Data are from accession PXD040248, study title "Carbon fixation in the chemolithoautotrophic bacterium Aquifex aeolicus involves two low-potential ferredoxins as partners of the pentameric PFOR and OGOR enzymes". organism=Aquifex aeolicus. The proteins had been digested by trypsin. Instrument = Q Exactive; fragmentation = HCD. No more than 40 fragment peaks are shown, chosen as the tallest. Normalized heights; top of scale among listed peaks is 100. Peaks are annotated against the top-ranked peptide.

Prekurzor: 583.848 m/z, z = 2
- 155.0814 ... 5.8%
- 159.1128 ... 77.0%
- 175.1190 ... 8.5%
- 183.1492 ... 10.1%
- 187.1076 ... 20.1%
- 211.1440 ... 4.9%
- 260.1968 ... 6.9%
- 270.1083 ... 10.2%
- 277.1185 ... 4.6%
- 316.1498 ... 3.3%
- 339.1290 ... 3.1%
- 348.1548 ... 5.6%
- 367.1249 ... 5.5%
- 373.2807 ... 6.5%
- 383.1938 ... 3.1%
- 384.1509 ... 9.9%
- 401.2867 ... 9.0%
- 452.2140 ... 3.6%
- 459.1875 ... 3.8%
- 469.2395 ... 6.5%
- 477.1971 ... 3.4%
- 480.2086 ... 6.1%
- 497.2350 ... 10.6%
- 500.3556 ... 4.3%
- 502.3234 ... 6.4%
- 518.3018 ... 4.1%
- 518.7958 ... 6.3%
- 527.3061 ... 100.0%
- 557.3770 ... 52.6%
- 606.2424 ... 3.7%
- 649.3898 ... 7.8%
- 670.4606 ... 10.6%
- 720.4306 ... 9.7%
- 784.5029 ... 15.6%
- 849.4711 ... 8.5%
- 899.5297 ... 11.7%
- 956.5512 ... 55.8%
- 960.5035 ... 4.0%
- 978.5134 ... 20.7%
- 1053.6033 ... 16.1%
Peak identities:
175.1190	y1 +R
401.2867	y3 +LL
500.3556	y4 +V
557.3770	y5 +G
670.4606	y6 +I
784.5029	y7 +N
899.5297	y8 +D
956.5512	y9 +G
1053.6033	y10 +P
527.3061	y10++
211.1440	b2 +LP
383.1938	b4 +GD
497.2350	b5 +N
518.3018	y10-H2O++
518.7958	y10-NH3++
480.2086	b5-NH3
183.1492	a2
469.2395	a5
155.0814	int(PG)
270.1083	int(PGD)
384.1509	int(PGDN)
Matches:
1) LPGDNIGVLLR: almost certain, 99%
Modified residues: none | Formula: C52H91N15O15 | Matched intensity: 64% | Protein: Elongation factor Tu (tufA, O66429) | Residues: 280-290 | Precursor neutral mass: 1165.681 Da | Specificity: one end was not made by the enzyme | Residues whose order the peaks leave open: none